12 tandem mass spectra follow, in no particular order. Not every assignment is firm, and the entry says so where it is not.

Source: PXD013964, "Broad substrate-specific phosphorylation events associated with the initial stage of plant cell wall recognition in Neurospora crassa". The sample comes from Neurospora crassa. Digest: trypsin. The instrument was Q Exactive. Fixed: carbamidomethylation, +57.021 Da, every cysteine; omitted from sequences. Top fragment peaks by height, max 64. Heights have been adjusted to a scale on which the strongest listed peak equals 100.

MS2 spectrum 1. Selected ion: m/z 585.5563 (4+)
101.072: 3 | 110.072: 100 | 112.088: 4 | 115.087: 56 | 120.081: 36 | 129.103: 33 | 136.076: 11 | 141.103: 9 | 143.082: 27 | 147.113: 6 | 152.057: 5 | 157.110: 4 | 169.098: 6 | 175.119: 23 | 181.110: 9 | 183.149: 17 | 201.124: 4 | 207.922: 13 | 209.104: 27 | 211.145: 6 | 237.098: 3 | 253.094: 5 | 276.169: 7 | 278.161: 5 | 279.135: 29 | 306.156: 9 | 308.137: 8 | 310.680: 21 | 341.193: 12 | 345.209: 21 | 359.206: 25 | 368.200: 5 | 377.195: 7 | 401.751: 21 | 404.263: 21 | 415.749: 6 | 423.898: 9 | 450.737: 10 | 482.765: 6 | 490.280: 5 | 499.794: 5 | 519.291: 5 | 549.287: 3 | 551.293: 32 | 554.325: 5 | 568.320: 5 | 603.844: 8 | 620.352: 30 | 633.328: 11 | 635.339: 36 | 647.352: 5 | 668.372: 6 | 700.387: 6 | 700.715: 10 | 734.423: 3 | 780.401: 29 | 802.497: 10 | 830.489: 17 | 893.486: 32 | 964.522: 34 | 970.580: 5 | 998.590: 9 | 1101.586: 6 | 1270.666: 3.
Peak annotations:
  110.072 imm. H
  112.088 imm. R-17
  115.087 a(2)
  120.081 imm. F
  141.103 int(AP-28)
  143.082 b(2)
  157.110 y(1)-18
  169.098 int(AP)
  175.119 y(1)
  181.110 int(AH-28)
  183.149 int(PL-28)
  209.104 int(AH)
  211.145 int(PL)
  276.169 y(2)
  306.156 int(PAH)
  341.193 int(PSR)
  377.195 int(PAHA)
  404.263 y(3)
  423.898 y(11)^3
  482.765 y(8)^2
  490.280 int(PAHAL)
  519.291 y(4)
  551.293 y(9)^2
  633.328 y(5)
  635.339 y(11)^2
  780.401 y(6)
  893.486 y(7)
  964.522 y(8)
  1101.586 y(9)
Top hit: AAPSRPLS[Phospho]PLPAHALFNDKTR - 0.90; alternatively AAPS[Phospho]RPLSPLPAHALFNDKTR - 0.05
The fragments leave the site open.
Mods: phosphorylation on S8; Chemical formula: C101H164N31O31P; Backbone bonds with an ion: 11 of 20; Order taken from the database: P3-L10, P11-A12

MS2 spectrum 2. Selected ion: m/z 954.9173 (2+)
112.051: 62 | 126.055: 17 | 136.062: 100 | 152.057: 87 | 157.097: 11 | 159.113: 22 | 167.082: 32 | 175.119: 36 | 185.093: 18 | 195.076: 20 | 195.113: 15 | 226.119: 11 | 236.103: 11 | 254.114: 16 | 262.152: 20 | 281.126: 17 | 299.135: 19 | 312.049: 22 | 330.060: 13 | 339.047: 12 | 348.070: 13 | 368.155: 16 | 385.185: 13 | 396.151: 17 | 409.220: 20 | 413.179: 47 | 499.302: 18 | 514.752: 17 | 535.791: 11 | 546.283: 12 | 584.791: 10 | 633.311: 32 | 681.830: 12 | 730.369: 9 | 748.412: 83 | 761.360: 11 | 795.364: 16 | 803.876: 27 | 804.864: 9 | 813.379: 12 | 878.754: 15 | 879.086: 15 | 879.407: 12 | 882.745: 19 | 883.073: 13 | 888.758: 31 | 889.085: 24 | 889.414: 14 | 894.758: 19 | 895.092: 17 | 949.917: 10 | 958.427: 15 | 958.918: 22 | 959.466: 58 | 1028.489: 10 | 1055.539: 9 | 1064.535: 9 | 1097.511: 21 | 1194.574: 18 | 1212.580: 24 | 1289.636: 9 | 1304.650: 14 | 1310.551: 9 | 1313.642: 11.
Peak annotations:
  159.113 a(2)
  175.119 y(1)
  262.152 y(2)
  409.220 y(3)
  514.752 y(9)-98^2
  546.283 y(4)
  633.311 y(5)
  761.360 y(6)
  959.466 y(8)
  1028.489 y(9)-98
  1212.580 y(11)-98
  1310.551 y(11)
Top hit: SVPSNNPSS[Phospho]PTQSHFSR - 0.98
Mods: phosphorylation on S9; Chemical formula: C76H118N25O31P; Backbone bonds with an ion: 8 of 16; Order taken from the database: S1-N6, P7-S9, P10-T11

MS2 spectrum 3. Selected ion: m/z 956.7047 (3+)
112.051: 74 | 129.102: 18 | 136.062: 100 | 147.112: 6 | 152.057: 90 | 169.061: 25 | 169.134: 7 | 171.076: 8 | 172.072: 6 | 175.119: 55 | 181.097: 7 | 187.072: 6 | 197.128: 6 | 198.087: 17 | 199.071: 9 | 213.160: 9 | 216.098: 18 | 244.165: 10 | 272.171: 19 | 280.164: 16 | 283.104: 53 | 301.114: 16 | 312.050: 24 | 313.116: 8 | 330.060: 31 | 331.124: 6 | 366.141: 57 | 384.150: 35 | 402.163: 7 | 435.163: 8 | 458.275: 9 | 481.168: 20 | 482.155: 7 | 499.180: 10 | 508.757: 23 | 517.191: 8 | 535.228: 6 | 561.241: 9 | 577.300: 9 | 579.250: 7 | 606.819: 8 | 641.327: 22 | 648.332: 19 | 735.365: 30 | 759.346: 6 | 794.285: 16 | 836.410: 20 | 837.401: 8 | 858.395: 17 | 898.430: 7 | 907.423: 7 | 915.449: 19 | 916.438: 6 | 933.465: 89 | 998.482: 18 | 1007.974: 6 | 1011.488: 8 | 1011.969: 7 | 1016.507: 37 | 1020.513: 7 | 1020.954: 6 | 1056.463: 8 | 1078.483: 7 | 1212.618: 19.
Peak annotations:
  169.061 b(2)-18
  175.119 y(1)
  187.072 b(2)
  283.104 b(3)-18
  301.114 b(3)
  313.116 int(NTD-18)
  331.124 int(NTD)
  384.150 b(4)-18
  402.163 b(4)
  499.180 b(5)-18
  508.757 y(10)-98^2
  517.191 b(5)
  577.300 y(5)
  606.819 y(12)-98^2
  648.332 y(6)
  735.365 y(7)
  836.410 y(8)
  915.449 y(9)-18
  916.438 y(9)-17
  933.465 y(9)
  1016.507 y(10)-98
  1212.618 y(12)-98
Top hit: EGNTDPSS[Phospho]TSHPTS[Phospho]PVT[Phospho]PTSASSLDR - 0.30; alternatively EGNTDPS[Phospho]STSHPTS[Phospho]PVT[Phospho]PTSASSLDR - 0.25; alternatively EGNTDPS[Phospho]STS[Phospho]HPTSPVT[Phospho]PTSASSLDR - 0.05; alternatively EGNTDPSS[Phospho]TS[Phospho]HPTSPVT[Phospho]PTSASSLDR - 0.05; alternatively another sequence or form - 0.35
The fragments leave the site open.

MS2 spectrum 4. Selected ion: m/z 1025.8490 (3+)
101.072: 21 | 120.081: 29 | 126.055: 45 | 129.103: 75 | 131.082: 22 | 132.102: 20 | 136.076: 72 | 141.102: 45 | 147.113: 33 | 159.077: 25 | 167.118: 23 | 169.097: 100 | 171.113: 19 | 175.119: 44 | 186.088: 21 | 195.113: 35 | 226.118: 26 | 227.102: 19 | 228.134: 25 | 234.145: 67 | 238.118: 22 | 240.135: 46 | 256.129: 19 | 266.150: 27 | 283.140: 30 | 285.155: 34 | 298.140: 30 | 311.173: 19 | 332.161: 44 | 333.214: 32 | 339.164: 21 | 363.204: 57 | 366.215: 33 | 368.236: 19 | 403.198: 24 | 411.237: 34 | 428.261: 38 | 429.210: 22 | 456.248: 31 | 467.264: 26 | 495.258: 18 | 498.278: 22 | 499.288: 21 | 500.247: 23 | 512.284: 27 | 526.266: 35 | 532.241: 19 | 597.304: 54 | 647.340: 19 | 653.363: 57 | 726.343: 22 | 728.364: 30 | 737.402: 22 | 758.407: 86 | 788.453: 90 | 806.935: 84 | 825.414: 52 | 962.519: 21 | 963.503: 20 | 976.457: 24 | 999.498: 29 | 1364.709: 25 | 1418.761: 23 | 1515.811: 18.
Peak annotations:
  129.103 y(1)-18
  136.076 imm. Y
  147.113 y(1)
  234.145 y(2)
  240.135 int(APA)
  266.150 int(PAP)
  332.161 int(PAY)
  333.214 y(3)
  363.204 int(PAPP)
  366.215 b(4)-98
  403.198 int(PAYA)
  456.248 int(PTSAV)
  526.266 int(PPPAY)
  532.241 int(PAYEA)
  597.304 int(PPPAYA)
  647.340 b(13)-98^2
  758.407 y(15)^2
  788.453 y(8)
  806.935 y(16)^2
  962.519 b(10)-98
  1364.709 b(14)-98
  1418.761 y(14)
  1515.811 y(15)
Top hit: KS[Phospho]PAPPPAYAPAYAPPPAYEAVPTSAVVSK selected as M+1 - 0.90
Mods: phosphorylation on S2; Chemical formula: C141H213N32O43P; Backbone bonds with an ion: 7 of 29; Order taken from the database: K1-A14, P17-V22, P23-V27

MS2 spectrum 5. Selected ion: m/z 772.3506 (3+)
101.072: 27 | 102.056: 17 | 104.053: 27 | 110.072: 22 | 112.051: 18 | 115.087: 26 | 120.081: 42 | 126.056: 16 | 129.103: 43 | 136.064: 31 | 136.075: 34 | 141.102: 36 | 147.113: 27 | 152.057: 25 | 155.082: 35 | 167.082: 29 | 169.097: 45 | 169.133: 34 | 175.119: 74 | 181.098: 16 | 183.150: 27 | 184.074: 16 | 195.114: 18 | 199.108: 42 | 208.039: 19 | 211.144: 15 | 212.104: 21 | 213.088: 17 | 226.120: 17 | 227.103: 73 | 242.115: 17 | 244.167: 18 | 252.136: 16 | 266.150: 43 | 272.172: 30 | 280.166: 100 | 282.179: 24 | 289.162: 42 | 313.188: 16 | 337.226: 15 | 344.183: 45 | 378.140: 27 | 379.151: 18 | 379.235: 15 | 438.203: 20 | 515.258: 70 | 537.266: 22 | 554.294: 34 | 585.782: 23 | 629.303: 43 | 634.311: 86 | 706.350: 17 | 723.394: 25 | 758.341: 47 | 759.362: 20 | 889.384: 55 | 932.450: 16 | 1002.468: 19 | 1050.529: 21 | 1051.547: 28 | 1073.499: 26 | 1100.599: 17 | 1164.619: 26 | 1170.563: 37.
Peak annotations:
  102.056 imm. E
  104.053 imm. M
  175.119 y(1)
  242.115 b(3)
  266.150 int(PPA)
  282.179 int(PAL)
  289.162 y(2)
  313.188 int(VNV)
  379.235 int(PPAL)
  438.203 b(5)-17
  515.258 y(4)
  554.294 b(6)
  585.782 y(10)^2
  629.303 y(5)
  634.311 y(11)^2
  758.341 y(6)
  889.384 y(7)
  1002.468 y(8)
  1073.499 y(9)
  1170.563 y(10)
Top hit: SGPVNVST[Phospho]PEPPALMENPENR - 0.75; alternatively SGPVNVS[Phospho]TPEPPALMENPENR - 0.25
The fragments leave the site open.

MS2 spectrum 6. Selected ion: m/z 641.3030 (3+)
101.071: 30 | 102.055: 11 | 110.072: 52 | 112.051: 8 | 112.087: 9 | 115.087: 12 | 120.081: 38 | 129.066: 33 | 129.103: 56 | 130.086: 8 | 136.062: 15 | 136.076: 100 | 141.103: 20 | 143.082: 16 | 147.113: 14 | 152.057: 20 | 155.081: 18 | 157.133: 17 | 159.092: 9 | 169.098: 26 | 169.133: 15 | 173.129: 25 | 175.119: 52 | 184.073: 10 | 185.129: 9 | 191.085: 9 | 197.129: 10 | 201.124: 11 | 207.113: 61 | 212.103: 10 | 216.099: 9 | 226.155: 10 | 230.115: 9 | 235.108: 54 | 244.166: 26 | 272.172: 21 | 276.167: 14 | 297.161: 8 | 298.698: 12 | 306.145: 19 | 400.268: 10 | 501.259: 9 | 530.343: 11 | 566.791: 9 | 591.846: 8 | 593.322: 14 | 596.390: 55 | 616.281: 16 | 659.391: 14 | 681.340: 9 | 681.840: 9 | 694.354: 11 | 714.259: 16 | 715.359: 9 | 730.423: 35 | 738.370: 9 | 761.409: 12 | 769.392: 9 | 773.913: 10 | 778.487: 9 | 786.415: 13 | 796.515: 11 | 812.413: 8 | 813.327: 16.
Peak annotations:
  101.071 a(2)
  110.072 imm. H
  112.087 imm. R-17
  120.081 imm. F
  129.066 b(2)
  175.119 y(1)
  272.172 y(2)
  298.698 y(5)^2
  400.268 y(3)
  596.390 y(5)
  769.392 y(14)-17^2
  778.487 y(7)-18
  812.413 y(15)-98^2
Top hit: GAAS[Phospho]SNTGDHFSIPVKPR selected as M+1 - 0.35; alternatively GAASS[Phospho]NTGDHFSIPVKPR selected as M+1 - 0.25; alternatively GAASSNTGDHFS[Phospho]IPVKPR selected as M+1 - 0.10; alternatively GAASSNT[Phospho]GDHFSIPVKPR selected as M+1 - 0.10; alternatively another sequence or form - 0.20
The fragments leave the site open.

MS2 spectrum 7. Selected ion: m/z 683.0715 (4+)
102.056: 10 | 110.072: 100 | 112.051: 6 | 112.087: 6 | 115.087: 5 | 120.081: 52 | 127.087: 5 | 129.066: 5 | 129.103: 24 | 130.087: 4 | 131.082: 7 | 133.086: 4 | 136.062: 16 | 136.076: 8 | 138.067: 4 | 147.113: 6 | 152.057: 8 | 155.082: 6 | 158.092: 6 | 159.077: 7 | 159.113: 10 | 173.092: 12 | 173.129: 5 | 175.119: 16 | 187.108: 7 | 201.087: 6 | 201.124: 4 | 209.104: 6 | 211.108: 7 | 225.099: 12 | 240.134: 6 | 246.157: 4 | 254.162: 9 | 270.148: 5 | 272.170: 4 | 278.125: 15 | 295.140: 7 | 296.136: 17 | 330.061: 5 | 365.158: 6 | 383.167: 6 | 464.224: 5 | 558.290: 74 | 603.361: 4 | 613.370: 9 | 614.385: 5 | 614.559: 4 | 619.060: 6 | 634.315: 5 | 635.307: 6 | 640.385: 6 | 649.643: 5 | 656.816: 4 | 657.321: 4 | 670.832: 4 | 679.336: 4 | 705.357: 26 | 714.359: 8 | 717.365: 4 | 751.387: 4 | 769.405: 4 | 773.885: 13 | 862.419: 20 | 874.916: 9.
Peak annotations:
  110.072 imm. H
  112.087 imm. R-17
  120.081 imm. F
  127.087 int(PG-28)
  131.082 a(2)
  155.082 int(PG)
  158.092 y(1)-17
  159.077 b(2)
  159.113 int(SV-28)
  173.129 int(SL-28)
  175.119 y(1)
  187.108 int(SV)
  201.124 int(SL)
  209.104 int(AH)
  225.099 int(HS)
  254.162 int(PR)
  278.125 b(3)-18
  296.136 b(3)
  365.158 b(4)-18
  383.167 b(4)
  464.224 b(5)-18
  558.290 y(11)^2
  705.357 y(14)-98^2
  773.885 y(15)-98^2
  862.419 y(9)
  874.916 y(17)-98^2
Top hit: SAHSVSSLLSDHPQS[Phospho]PRPGQFSGGGR selected as M+1 - 0.90
Mods: phosphorylation on S15; Chemical formula: C111H175N38O41P; Backbone bonds with an ion: 6 of 25; Order taken from the database: S1-A2, V5-S15, P16-R17, P18-G25

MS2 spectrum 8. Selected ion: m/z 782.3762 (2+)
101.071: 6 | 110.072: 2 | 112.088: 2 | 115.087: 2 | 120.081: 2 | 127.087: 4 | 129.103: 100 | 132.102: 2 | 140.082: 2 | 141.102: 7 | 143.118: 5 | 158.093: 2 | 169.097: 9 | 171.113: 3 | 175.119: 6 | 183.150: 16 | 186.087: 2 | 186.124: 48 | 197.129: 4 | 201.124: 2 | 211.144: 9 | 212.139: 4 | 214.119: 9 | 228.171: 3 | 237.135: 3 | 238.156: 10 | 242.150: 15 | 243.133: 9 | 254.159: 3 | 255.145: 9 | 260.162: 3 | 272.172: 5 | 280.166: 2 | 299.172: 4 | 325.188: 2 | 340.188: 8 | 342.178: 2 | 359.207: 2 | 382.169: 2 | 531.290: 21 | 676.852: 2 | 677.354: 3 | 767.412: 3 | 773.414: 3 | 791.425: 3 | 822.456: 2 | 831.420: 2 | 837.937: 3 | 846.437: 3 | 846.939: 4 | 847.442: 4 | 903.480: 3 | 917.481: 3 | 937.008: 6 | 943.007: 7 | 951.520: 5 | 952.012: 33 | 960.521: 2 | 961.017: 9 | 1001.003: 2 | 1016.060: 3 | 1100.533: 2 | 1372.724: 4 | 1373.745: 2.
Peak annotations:
  112.088 imm. R-17
  158.093 y(1)-17
  175.119 y(1)
  183.150 a(2)
  211.144 b(2)
  255.145 y(2)-17
  272.172 y(2)
  342.178 y(3)-17
  359.207 y(3)
  531.290 y(5)
  676.852 y(13)-98^2
  677.354 y(13)-98^2 isotope
  846.437 y(8)
Top hit: IPRPS[Phospho]SVTDATSPR - 0.50; alternatively IPRPSS[Phospho]VTDATSPR - 0.45
The fragments leave the site open.

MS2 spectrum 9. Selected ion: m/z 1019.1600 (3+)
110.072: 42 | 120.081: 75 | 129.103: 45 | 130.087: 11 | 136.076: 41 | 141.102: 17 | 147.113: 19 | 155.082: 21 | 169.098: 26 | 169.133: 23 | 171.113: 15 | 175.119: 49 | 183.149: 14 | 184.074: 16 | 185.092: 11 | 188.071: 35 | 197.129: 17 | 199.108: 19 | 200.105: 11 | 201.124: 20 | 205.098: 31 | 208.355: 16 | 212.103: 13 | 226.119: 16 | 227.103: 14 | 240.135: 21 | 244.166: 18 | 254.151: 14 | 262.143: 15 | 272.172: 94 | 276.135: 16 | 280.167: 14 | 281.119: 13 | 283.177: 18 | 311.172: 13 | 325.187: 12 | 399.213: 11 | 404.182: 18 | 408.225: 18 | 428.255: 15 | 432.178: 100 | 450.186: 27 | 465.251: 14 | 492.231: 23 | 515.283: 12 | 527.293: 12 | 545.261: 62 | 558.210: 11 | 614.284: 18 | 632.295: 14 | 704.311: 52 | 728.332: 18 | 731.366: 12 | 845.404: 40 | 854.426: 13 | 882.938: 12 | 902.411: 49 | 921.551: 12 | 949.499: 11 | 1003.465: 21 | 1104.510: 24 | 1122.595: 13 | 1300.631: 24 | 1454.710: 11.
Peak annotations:
  110.072 imm. H
  120.081 imm. F
  175.119 y(1)
  201.124 b(2)
  240.135 b(3)-18
  272.172 y(2)
  276.135 int(GAF)
  311.172 b(4)-18
  527.293 y(5)
  902.411 b(9)
  921.551 y(9)
Top hit: LSGAFHSMAATPGSIPTSDHS[Phospho]PAILPGTPR selected as M+2 - 0.40; alternatively LSGAFHSMAATPGSIPTS[Phospho]DHSPAILPGTPR selected as M+2 - 0.10; alternatively another sequence or form - 0.50
The fragments leave the site open.

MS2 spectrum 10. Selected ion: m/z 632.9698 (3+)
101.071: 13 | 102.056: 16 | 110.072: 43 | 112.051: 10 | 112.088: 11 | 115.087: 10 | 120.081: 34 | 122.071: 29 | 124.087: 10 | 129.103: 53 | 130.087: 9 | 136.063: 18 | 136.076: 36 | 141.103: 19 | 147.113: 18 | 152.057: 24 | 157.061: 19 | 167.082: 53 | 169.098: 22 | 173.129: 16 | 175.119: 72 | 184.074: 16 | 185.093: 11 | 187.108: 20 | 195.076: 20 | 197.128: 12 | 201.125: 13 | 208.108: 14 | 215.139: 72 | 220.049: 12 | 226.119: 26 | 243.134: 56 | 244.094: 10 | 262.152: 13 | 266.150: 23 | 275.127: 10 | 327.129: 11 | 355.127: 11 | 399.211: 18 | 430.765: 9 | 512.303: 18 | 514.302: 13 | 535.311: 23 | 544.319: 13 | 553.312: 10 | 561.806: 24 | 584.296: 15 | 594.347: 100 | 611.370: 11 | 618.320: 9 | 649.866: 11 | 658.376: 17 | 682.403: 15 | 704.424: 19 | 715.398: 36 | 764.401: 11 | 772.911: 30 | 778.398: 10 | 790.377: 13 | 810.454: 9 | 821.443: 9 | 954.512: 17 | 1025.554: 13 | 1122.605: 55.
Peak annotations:
  101.071 imm. Q
  110.072 imm. H
  112.088 imm. R-17
  157.061 b(2)-98
  175.119 y(1)
  327.129 int(PDN)
  430.765 y(7)^2
  594.347 y(10)^2
  649.866 y(11)-17^2
  658.376 y(11)^2
  704.424 y(6)
  715.398 y(12)^2
  764.401 y(13)-17^2
  772.911 y(13)^2
  821.443 y(14)^2
Top hit: SS[Phospho]PDNQPMVRPPVVHR selected as M+1 - 0.65; alternatively S[Phospho]SPDNQPMVRPPVVHR selected as M+1 - 0.30
The fragments leave the site open.

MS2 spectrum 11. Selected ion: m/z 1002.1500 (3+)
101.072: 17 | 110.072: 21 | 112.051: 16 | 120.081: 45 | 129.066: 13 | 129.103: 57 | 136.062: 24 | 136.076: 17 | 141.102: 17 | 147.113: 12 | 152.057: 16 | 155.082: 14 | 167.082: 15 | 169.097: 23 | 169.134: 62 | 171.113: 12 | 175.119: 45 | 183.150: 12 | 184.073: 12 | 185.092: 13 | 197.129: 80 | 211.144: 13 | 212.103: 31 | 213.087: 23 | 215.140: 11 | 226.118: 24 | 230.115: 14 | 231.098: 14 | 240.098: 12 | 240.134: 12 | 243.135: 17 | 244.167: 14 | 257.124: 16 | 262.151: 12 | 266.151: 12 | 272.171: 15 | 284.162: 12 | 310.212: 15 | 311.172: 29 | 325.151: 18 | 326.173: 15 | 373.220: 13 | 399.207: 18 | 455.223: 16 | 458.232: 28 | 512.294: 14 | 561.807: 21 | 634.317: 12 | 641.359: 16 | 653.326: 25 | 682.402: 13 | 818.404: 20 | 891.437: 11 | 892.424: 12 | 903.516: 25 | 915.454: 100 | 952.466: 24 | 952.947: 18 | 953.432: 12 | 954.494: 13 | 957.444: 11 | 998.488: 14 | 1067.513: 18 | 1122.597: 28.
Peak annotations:
  101.072 a(1)
  120.081 imm. F
  175.119 y(1)
  240.098 b(2)-17
  257.124 b(2)
  266.151 int(PVS-18)
  284.162 int(PVS)
  310.212 int(PVI)
  311.172 int(PNV)
  373.220 y(3)
  455.223 int(PVSNG)
  458.232 y(9)^2
  634.317 y(6)
  818.404 y(8)
  891.437 b(9)-18
  892.424 b(9)-17
  915.454 y(9)
  998.488 y(10)-98
Top hit: QQPGSTPNVPVIPVSNGFST[Phospho]PPSSSSPTR selected as M+2 - 0.75; alternatively QQPGSTPNVPVIPVSNGFS[Phospho]TPPSSSSPTR selected as M+2 - 0.10; alternatively another sequence or form - 0.15
The fragments leave the site open.

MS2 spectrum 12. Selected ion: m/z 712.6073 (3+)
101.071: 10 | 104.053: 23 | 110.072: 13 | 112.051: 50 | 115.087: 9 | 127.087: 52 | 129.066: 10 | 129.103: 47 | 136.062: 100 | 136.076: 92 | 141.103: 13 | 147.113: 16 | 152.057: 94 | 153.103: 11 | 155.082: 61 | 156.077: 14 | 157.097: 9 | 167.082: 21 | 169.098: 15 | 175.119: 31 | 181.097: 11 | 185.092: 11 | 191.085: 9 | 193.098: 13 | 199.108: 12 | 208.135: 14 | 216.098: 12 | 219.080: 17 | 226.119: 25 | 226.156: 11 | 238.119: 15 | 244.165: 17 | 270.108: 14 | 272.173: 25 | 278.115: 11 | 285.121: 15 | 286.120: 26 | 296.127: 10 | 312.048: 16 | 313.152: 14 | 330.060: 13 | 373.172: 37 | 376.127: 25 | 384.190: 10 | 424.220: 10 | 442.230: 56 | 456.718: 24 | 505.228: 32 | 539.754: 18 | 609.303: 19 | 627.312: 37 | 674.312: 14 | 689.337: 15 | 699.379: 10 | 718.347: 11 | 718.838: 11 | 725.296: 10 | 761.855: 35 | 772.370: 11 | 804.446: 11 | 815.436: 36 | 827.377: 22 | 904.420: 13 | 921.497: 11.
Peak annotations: nothing assigned
Top hit: not identified